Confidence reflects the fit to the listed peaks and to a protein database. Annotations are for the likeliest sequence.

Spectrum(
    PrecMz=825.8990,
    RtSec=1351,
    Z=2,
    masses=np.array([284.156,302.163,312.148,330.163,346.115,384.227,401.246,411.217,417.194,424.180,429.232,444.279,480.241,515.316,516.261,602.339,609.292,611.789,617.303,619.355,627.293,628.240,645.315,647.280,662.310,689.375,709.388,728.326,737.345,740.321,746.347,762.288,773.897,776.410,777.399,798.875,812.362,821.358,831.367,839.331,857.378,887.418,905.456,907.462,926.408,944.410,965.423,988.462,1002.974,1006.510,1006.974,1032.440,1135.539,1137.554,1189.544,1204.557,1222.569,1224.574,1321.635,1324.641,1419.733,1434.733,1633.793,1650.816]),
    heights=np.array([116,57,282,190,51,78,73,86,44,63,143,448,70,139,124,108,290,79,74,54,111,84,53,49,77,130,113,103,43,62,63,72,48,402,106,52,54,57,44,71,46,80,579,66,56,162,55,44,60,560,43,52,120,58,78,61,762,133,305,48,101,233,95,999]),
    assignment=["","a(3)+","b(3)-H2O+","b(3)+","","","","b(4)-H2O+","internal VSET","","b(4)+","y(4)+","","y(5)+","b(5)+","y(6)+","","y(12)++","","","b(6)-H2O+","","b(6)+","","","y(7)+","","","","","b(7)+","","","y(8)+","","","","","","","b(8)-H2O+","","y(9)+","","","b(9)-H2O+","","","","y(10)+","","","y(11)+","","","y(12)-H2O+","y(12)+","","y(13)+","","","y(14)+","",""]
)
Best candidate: ESIVSETESSSAPSLK
Estimated confidence: very high
Next best: none close
PTMs: none; Molecular formula: C68H115N17O30; Calculated monoisotopic mass: 1649.7996 Da; Intensity explained: 58%; Species: Periconia digitata; Neutral mass: 1649.783 Da

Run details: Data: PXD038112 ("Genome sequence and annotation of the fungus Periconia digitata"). organism=Periconia digitata. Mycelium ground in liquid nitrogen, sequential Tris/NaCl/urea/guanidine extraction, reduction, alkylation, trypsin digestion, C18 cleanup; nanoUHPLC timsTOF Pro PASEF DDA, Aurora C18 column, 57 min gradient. Sample details: strain: Y3 (CNCM I-4278); material: mycelium. Proteins were proteolysed with trypsin. Acquisition was done on timsTOF Pro.